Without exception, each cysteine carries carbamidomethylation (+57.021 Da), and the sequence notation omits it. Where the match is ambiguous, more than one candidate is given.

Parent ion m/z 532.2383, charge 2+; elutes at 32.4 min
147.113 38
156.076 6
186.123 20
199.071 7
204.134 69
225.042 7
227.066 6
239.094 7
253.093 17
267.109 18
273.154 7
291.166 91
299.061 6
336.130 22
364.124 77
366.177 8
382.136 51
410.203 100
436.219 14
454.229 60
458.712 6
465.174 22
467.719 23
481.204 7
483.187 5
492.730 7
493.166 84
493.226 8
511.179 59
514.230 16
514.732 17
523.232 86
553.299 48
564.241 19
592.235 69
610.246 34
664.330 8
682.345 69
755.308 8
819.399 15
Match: EDHEVYSGK
Posterior probability: 99%
Other possibilities: none
Mods: none | Formula: C45H66N12O18 | Calculated mass: 1062.4618 Da | Error: +0.2 ppm | Matched intensity: 88% | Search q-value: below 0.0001 | Organism: Bdellovibrio bacteriovorus
What each peak is: y7 2+ (410.203); y3 (291.166); precursor-H2O 2+ (523.232); b4-H2O (493.166); b3-H2O (364.124); y2 (204.134); b5-H2O (592.235); y6 (682.345); y4 (454.229); b4 (511.179); b3 (382.136); y5 (553.299); y1 (147.113); b5 (610.246); y8 2+ (467.719); y2-H2O (186.123); int HE (267.109); int DH (253.093); y7 (819.399); y4-H2O (436.219); int HEV (366.177); y6-H2O (664.330); int DHEV (481.204); y3-H2O (273.154); b2-H2O (227.066); y8-H2O 2+ (458.712); a4 (483.187)

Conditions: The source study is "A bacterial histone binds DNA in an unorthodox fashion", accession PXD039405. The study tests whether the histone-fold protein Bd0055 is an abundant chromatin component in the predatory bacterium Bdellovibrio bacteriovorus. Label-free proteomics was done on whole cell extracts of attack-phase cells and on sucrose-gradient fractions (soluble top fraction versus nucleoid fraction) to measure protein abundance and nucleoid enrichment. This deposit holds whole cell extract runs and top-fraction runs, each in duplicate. Recorded for this sample: organism: Bdellovibrio bacteriovorus; material: cells; extract: whole cell extract; method: Q Exactive, HCD, 120 min gradient. The protease used was trypsin. Peptides were fragmented with HCD.